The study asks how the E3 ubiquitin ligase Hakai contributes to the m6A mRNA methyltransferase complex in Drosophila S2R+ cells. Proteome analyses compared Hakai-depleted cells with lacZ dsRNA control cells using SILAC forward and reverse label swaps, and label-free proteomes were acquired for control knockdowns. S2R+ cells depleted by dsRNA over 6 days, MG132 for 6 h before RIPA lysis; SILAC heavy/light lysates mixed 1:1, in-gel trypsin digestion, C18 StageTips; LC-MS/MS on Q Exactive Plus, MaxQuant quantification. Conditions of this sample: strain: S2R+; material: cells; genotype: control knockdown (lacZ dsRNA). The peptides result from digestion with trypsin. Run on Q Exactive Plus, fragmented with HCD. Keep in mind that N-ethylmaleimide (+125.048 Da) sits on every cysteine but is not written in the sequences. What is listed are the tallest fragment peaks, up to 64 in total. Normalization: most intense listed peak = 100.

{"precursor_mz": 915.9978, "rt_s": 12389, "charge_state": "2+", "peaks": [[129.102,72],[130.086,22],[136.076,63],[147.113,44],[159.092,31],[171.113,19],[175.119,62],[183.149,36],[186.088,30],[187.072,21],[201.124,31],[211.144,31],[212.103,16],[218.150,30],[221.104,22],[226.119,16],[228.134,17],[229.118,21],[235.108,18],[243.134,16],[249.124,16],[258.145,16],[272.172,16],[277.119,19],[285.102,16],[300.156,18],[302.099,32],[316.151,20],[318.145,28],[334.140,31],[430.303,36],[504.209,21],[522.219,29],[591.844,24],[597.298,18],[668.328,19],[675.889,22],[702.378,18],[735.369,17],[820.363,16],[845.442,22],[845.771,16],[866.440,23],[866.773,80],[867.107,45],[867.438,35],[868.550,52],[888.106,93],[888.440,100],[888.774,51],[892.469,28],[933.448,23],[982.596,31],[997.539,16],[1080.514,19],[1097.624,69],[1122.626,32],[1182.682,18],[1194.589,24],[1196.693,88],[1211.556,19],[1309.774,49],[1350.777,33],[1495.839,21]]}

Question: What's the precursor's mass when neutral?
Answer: In daltons, 1829.981, from (m/z − 1.00728) × 2.

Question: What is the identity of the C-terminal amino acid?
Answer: Lysine [K].

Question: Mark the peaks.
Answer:
147.11 y1
218.15 y2
430.30 y4
868.55 y8
982.60 y9
1097.62 y10
1196.69 y11
1309.77 y12
1495.84 y14
522.22 b5
129.10 y1-H2O
130.09 y1-NH3
201.12 y2-NH3
318.15 b3-H2O
504.21 b5-H2O
300.16 int GEI
334.14 int FGE

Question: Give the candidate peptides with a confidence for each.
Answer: STFGEIVDNPELVLVAK
Est. probability: 99%
Lower-ranked matches: nothing close

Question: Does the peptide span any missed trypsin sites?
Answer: No missed sites.